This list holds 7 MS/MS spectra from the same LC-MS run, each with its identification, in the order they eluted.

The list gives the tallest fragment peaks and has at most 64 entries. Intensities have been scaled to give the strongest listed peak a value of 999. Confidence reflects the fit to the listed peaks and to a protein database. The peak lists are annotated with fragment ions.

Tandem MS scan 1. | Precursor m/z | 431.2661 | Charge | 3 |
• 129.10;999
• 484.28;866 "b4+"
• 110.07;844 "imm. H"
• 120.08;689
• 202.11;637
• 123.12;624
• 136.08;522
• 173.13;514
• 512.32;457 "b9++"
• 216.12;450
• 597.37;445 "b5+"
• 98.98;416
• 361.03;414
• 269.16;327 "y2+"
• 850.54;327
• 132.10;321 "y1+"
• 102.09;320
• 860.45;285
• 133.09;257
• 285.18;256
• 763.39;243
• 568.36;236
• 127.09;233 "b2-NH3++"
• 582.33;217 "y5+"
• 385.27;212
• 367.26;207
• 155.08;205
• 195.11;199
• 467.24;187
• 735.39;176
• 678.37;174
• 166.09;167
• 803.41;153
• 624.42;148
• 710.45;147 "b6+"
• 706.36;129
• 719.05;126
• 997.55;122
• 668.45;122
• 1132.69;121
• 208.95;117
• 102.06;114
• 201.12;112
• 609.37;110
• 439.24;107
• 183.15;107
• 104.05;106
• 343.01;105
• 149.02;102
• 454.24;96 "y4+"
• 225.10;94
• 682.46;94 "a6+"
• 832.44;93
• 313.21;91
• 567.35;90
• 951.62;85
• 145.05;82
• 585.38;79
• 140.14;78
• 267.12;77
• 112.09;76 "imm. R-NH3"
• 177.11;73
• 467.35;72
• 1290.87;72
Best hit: RIVDLIKGQHL (confidence 99%)
Intensity explained: 26%; Bond coverage: 6 of 10; Taxon: Homo sapiens; Residues whose order the peaks leave open: R1-D4, G8-Q9

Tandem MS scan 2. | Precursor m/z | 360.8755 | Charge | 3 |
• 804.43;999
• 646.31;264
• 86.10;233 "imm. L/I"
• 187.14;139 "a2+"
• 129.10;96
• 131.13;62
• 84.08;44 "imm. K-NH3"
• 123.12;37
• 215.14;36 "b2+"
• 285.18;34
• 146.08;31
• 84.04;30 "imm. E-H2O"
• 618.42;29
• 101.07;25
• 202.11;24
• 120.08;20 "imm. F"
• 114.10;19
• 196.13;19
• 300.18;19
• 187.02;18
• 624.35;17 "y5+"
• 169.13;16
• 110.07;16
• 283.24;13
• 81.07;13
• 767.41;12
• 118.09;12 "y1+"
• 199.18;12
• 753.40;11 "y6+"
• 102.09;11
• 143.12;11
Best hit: TILEKCFKV (confidence 99%)
Intensity explained: 23%; Bond coverage: 4 of 8; Taxon: Homo sapiens; Residues whose order the peaks leave open: T1-I2, K5-K8

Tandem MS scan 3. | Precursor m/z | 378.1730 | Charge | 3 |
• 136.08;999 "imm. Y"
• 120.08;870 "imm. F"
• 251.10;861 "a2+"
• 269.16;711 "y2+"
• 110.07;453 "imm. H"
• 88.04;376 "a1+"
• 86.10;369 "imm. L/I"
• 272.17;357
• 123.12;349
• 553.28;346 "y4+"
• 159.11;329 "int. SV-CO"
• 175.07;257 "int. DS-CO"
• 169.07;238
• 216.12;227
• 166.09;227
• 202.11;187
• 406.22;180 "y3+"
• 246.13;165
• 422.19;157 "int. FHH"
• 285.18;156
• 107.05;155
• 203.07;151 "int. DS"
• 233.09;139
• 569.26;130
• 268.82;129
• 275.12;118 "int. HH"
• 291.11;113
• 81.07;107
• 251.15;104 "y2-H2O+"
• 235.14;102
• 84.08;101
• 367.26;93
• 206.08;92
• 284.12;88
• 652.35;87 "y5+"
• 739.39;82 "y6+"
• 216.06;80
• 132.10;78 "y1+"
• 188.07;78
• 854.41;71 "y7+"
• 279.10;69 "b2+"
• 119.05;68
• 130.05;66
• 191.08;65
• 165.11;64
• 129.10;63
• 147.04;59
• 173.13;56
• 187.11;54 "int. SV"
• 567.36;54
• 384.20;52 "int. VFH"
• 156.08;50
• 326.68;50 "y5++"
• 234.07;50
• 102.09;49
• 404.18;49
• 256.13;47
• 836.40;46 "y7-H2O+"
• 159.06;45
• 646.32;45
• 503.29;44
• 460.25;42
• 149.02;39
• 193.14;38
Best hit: DYDSVFHHL (confidence 99%)
Intensity explained: 61%; Bond coverage: 7 of 8; Taxon: Homo sapiens; Residues whose order the peaks leave open: D1-Y2

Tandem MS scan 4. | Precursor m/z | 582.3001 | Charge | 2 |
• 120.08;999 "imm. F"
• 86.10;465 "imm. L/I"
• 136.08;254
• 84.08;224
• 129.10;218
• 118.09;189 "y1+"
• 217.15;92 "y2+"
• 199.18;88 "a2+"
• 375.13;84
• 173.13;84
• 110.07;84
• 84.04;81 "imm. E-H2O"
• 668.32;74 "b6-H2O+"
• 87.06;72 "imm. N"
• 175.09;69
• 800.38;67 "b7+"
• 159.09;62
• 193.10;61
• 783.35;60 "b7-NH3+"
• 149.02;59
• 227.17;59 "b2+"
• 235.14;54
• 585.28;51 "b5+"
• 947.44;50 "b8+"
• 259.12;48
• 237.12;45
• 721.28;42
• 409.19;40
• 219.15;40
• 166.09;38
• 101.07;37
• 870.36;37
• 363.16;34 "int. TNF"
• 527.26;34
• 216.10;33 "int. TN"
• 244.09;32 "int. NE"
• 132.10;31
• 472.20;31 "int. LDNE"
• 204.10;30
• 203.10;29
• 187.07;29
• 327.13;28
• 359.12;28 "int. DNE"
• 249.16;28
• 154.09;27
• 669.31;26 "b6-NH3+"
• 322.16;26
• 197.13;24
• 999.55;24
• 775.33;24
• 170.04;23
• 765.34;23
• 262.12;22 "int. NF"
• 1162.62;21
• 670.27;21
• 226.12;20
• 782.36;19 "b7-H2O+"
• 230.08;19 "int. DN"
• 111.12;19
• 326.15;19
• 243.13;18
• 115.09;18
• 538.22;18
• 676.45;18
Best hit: ILDNETNFVV (confidence 99%)
Intensity explained: 55%; Bond coverage: 5 of 9; Taxon: Homo sapiens; Residues whose order the peaks leave open: D3-E5, T6-N7

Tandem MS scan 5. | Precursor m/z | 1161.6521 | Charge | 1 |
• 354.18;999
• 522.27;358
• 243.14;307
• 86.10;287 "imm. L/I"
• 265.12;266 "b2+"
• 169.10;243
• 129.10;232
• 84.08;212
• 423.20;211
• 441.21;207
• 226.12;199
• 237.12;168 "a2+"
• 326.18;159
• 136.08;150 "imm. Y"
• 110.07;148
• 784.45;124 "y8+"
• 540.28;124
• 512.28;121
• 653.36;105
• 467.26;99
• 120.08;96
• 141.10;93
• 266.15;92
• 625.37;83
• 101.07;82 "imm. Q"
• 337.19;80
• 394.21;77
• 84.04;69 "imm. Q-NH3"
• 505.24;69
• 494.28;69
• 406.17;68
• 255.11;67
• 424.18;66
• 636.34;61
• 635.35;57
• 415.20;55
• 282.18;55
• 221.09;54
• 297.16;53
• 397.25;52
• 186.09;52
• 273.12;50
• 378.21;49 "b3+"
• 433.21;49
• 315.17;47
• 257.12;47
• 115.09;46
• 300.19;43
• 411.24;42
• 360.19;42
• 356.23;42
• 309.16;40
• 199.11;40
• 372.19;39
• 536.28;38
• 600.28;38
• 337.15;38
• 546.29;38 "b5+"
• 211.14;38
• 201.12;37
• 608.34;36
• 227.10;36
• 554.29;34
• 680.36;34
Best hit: TYLPAGQSVLL (confidence 90%)
Intensity explained: 17%; Bond coverage: 3 of 10; Taxon: Homo sapiens; Residues whose order the peaks leave open: T1-Y2, P4-A5, G6-L11

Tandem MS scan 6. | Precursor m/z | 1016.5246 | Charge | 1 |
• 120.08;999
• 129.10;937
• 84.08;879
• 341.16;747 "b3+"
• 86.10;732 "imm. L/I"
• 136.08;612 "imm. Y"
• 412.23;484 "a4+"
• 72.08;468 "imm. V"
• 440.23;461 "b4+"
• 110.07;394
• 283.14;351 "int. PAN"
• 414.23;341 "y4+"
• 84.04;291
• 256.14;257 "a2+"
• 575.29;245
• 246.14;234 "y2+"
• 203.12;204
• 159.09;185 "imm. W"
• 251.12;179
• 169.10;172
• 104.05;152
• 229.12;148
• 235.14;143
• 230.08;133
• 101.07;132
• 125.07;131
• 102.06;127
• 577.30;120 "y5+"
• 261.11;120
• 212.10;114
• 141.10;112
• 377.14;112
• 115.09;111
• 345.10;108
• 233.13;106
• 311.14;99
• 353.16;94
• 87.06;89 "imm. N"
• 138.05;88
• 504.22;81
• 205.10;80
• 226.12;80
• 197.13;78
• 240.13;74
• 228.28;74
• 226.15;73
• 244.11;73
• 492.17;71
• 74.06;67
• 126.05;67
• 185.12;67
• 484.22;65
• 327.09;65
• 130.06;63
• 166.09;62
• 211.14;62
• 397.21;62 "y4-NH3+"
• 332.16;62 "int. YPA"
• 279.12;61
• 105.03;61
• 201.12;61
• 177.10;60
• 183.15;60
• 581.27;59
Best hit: PWGVYPANL (confidence 95%)
Intensity explained: 40%; Bond coverage: 4 of 8; Taxon: Homo sapiens; Residues whose order the peaks leave open: P1-G3, P6-A7, N8-L9

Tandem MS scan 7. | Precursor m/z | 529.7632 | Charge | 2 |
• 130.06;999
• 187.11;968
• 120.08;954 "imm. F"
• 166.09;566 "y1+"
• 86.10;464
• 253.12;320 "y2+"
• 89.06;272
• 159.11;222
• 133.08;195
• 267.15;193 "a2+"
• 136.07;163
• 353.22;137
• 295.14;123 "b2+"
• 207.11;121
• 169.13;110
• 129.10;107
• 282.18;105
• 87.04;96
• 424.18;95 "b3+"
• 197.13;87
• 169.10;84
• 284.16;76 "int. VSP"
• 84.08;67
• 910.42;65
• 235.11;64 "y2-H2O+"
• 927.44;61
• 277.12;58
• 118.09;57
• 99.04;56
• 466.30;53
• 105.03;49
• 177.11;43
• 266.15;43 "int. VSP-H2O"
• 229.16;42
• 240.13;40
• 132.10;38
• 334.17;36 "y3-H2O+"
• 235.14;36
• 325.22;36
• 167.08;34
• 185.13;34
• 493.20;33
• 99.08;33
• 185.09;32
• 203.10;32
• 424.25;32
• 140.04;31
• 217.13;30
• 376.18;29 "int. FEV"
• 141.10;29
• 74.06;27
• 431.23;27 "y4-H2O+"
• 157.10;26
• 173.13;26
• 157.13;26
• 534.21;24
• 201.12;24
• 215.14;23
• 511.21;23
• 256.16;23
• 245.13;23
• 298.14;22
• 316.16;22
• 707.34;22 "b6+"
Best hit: FFEVSPVSF (confidence 95%)
Intensity explained: 32%; Bond coverage: 5 of 8; Taxon: Homo sapiens; Residues whose order the peaks leave open: V4-P6

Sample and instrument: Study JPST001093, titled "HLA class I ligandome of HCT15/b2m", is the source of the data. The sample was prepared from Homo sapiens. Immunopeptidomics study profiling the HLA class I ligandome (peptides presented by HLA class I) of the colorectal cancer cell line HCT15 carrying beta-2-microglobulin (HCT15/b2m). HLA class I complexes were immunoprecipitated with the W6/32 antibody and the eluted peptides analysed by LC-MS/MS; a single run is deposited. HLA class I complexes immunoprecipitated from cells with W6/32 antibody; bound peptides eluted and analysed by LC-MS/MS on a Q Exactive. The workflow contained no protease digestion step. Which instrument? Q Exactive.